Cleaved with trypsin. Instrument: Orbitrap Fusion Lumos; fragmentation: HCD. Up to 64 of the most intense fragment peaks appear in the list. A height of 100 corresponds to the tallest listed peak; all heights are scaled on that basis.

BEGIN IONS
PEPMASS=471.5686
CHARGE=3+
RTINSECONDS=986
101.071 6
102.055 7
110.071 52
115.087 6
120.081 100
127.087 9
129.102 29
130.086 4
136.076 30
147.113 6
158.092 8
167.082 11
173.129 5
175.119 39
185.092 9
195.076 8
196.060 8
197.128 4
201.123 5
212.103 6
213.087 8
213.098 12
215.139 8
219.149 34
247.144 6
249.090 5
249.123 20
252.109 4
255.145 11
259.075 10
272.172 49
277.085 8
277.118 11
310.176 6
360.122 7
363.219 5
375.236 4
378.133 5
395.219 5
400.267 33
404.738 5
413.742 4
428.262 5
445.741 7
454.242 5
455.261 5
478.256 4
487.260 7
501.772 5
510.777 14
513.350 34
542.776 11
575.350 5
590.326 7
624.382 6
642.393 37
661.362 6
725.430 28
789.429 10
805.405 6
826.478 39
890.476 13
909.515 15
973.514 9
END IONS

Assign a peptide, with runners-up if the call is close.
VFEM[+15.9949]TM[+15.9949]EIKPR
Est. probability: 0.99

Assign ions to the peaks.
E immonium 102.055, F immonium 120.081, y1-NH3 158.092, y1 175.119, a2 219.149, b2 247.144, int(M[+15.9949]T) 249.090, int(FE-CO) 249.123, y2-NH3 255.145, int(EM[+15.9949]-H2O) 259.075, y2 272.172, int(EM[+15.9949]) 277.085, int(FE) 277.118, int(EM[+15.9949]T-H2O) 360.122, y6-CH4SO 2+ 363.219, int(EM[+15.9949]T) 378.133, y6 2+ 395.219, y3 400.267, y7-CH4SO 2+ 413.742, y7 2+ 445.741, y4 513.350, y5-H2O 624.382, y5 642.393, y6-CH4SO 725.430, y6 789.429, y7-CH4SO 826.478, y7 890.476, y8-CH4SO 973.514

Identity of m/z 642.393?
At m/z 642.393 the ion is y5, which denotes the last 5 residues (EIKPR), charge 1+.

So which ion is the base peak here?
The ion F immonium gives the peak at m/z 120.081; it corresponds to the immonium ion of phenylalanine.

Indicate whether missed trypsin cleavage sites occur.
No.